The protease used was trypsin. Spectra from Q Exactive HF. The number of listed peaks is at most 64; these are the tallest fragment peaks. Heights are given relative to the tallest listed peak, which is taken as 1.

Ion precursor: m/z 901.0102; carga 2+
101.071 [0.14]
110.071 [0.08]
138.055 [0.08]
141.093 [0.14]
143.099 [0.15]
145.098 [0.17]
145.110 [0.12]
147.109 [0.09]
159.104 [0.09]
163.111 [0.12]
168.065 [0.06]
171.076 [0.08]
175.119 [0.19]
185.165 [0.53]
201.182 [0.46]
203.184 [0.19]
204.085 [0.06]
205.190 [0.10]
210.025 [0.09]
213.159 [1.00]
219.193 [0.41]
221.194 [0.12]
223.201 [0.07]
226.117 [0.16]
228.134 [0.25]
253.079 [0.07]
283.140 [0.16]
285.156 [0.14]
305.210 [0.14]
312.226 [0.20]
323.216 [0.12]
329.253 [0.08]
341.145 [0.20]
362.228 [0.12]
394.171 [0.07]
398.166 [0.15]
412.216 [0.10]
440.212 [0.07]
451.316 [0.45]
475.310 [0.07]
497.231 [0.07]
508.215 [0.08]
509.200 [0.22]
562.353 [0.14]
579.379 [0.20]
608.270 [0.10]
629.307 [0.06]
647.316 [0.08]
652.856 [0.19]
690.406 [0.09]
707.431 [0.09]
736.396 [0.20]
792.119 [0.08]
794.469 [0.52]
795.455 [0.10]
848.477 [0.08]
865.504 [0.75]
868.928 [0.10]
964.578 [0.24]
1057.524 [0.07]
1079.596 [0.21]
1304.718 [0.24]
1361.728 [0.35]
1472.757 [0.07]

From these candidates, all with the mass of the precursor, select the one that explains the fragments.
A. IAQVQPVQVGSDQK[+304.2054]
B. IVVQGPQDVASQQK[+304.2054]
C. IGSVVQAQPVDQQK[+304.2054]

Candidate B: IVVQGPQDVASQQK[+304.2054].

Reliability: confident
Ions assigned:
101.07 → immonium Q
185.17 → a2
213.16 → b2
226.12 → PQ internal
228.13 → VQ internal
283.14 → QGP internal
285.16 → VQG internal
305.21 → intact tag
312.23 → b3
341.15 → PQD internal
398.17 → GPQD internal
440.21 → PQDV internal
451.32 → y1
562.35 → y2-17
579.38 → y2
652.86 → y9^2+
690.41 → y3-17
707.43 → y3
736.40 → y11-18^2+
794.47 → y4
848.48 → y5-17
865.50 → y5
964.58 → y6
1079.60 → y7
1304.72 → y9
1361.73 → y10
1472.76 → y11-17